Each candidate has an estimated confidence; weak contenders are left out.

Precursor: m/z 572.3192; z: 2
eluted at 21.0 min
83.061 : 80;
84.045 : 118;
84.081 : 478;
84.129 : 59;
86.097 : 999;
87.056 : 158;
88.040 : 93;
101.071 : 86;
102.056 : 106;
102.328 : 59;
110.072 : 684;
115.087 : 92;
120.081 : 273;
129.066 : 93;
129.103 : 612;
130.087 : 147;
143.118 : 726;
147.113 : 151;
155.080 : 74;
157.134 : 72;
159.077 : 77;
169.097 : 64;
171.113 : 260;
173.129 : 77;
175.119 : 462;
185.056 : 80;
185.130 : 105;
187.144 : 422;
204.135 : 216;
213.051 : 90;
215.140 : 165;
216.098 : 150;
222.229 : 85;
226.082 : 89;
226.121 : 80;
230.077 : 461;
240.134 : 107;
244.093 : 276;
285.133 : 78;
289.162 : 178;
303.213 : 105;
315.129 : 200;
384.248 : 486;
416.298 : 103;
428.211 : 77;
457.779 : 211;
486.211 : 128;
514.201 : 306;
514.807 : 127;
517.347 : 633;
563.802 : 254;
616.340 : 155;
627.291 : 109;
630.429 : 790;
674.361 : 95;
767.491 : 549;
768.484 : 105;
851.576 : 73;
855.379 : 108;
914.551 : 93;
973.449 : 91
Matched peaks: 175.119 -> y(1) +R | 303.213 -> y(2) +K | 416.298 -> y(3) +L | 517.347 -> y(4) +T | 630.429 -> y(5) +I | 767.491 -> y(6) +H | 384.248 -> y(6) 2+ | 914.551 -> y(7) +F | 457.779 -> y(7) 2+ | 514.807 -> y(8) 2+ +N | 230.077 -> b(2) +DN | 514.201 -> b(4) +FH | 627.291 -> b(5) +I | 213.051 -> b(2)-NH3 | 88.040 -> a(1) | 486.211 -> a(4) | 563.802 -> precursor-NH3 2+ | 187.144 -> internal IT-CO | 215.140 -> internal IT | 285.133 -> internal FH | 84.081 -> imm(K-NH3) | 86.097 -> imm(L/I) | 87.056 -> imm(N) | 110.072 -> imm(H) | 120.081 -> imm(F)
Putative peptide: DNFHITLKR
Chance of being right: 99%
Modified residues: none
Error: +3.7 ppm
Explained intensity: 61%
Cleavages seen: 8 of 8
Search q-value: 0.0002
Precursor neutral mass: 1142.624 Da

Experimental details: Organisms in this study: Anaerostipes caccae and Pseudoramibacter alactolyticus. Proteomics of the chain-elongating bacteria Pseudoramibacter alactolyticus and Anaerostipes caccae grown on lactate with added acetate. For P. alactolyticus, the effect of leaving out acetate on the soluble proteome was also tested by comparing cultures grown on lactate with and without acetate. The sample: material: cells; time: mid-exponential phase. The enzyme used for digestion was trypsin. Spectra from Q Exactive, fragmentation method HCD.